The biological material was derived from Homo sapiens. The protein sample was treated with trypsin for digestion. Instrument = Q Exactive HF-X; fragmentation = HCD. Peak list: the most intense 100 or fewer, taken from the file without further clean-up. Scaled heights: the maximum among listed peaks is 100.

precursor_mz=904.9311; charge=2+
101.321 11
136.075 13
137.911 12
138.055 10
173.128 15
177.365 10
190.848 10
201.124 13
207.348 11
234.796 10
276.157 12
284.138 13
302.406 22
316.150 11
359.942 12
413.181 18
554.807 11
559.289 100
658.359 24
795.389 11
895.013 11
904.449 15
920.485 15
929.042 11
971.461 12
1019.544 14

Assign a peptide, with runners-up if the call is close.
1) SLDC(cam)NAEVYVVPWEK - firm, 99%

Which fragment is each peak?
136.075 -> immonium Y, 173.128 -> a2, 201.124 -> b2, 276.157 -> y2, 284.138 -> internal PW, 316.150 -> b3, 413.181 -> internal PWE, 559.289 -> y4, 658.359 -> y5, 920.485 -> y7, 1019.544 -> y8